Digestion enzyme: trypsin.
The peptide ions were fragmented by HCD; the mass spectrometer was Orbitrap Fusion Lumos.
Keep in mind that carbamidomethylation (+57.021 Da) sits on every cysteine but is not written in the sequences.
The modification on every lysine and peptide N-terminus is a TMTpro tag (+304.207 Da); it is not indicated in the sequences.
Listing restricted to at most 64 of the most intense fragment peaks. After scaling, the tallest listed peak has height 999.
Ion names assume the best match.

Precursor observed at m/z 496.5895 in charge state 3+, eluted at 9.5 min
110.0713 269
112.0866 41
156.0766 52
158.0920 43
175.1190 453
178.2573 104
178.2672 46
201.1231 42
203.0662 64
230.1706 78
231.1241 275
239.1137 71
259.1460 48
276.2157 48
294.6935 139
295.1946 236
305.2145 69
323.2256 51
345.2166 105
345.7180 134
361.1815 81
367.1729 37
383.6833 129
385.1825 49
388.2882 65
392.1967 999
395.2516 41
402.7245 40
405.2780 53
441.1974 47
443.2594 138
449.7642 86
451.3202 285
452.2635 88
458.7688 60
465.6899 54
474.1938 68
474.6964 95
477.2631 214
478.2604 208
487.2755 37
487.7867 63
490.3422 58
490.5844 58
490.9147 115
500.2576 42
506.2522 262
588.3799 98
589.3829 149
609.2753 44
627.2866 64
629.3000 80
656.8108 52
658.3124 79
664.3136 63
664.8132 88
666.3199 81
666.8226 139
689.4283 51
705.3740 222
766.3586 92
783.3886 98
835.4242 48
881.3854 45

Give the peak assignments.
Imm-H = 110.0713, Imm-R-NH3 = 112.0866, y1-NH3 = 158.0920, y1 = 175.1190, y4^2 = 259.1460, whole tag = 305.2145, y3 = 361.1815, y6-NH3^2 = 383.6833, y6^2 = 392.1967, y7-NH3^2 = 441.1974, b2 = 477.2631, p-H2O^3 = 490.5844, p-NH3^3 = 490.9147, y4-NH3 = 500.2576, y8^2 = 506.2522, y5-NH3 = 629.3000, b4 = 705.3740, y6-NH3 = 766.3586, y6 = 783.3886, y7-NH3 = 881.3854

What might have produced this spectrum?
GDIN[+0.9840]HERGER
Match confidence: almost certain, 99%
Lower-ranked matches: none in contention

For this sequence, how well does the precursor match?
The m/z calculates to 496.5889, so the error is +1.2 ppm.

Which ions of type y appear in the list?
y1, y3, y4, y6 and y8.

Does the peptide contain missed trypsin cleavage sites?
1 altogether: after R7.

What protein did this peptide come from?
Sodium/potassium-transporting ATPase subunit beta-1 (Atp1b1, P14094), residues 137 to 146.